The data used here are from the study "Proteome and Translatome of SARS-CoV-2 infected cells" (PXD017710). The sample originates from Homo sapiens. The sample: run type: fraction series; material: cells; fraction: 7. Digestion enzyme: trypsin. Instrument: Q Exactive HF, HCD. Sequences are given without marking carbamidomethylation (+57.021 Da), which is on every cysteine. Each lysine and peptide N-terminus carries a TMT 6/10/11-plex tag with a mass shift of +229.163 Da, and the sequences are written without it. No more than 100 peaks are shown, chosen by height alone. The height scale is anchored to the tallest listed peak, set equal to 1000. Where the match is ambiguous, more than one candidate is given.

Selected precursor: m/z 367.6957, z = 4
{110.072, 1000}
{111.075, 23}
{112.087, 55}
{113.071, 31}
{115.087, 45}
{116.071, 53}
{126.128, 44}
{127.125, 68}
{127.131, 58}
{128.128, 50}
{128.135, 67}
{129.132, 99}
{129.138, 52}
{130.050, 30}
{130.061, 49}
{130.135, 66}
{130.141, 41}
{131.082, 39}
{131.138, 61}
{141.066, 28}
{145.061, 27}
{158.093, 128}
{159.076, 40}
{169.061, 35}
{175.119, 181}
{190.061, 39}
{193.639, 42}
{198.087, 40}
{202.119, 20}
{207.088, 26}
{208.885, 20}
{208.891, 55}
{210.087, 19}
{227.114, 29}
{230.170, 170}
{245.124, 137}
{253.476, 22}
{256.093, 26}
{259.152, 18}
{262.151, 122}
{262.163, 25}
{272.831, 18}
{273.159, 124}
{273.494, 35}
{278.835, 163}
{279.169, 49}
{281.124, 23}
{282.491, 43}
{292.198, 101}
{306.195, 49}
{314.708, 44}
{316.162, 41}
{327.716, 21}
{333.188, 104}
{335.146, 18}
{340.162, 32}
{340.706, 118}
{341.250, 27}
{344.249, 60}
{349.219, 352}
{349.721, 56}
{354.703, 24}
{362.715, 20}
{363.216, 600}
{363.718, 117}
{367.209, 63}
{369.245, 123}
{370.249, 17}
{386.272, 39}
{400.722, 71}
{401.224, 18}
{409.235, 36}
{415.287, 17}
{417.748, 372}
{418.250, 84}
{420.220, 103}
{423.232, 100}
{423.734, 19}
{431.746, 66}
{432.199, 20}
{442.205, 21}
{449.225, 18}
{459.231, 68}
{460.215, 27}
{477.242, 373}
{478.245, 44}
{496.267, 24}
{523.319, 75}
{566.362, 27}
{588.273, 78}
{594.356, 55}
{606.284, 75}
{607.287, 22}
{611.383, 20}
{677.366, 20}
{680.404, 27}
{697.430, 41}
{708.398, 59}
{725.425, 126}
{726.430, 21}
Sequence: RPGANHEGSASR
Estimated confidence: 99%
PTMs: only the fixed ones | Monoisotopic mass: 1466.7541 Da | Error: -0.3 ppm | Bond coverage: 9 of 11 | From protein: Zinc transporter ZIP1 (SLC39A1, Q9NY26) | Location: 54-65 | Organism: Homo sapiens | Neutral mass: 1466.754 Da | Order not shown by the fragments: P2-A4
Peak assignments: y1 175.12, y2 262.15, y3 333.19, y4 420.22, y5 477.24, y6 606.28, b1 386.27, b1 2+ 193.64, b4 611.38, b4 2+ 306.20, b5 725.43, b5 2+ 363.22, b6 2+ 431.75, b7 2+ 496.27, y1-NH3 158.09, y2-NH3 245.12, y3-NH3 316.16, y5-H2O 459.23, y5-NH3 460.22, y6-H2O 588.27, b3-NH3 523.32, b3-NH3 2+ 262.16, b4-NH3 594.36, b5-NH3 708.40, b5-NH3 2+ 354.70, b6-NH3 2+ 423.23, a5 697.43, int SA-CO 131.08, int SA-H2O 141.07, int GS 145.06, int SA 159.08, int PGAN 340.16, imm(H) 110.07, imm(R-NH3) 112.09, whole tag 230.17, reporter ion 126.13, reporter ion 127.13, reporter ion 127.13, reporter ion 128.13, reporter ion 128.14, reporter ion 129.13, reporter ion 129.14, reporter ion 130.14, reporter ion 130.14, reporter ion 131.14, imm(H) iso1 111.08, b5 2+ iso1 363.72, b6-NH3 2+ iso1 423.73, y5 iso1 478.25, y6 iso1 607.29, b5 iso1 726.43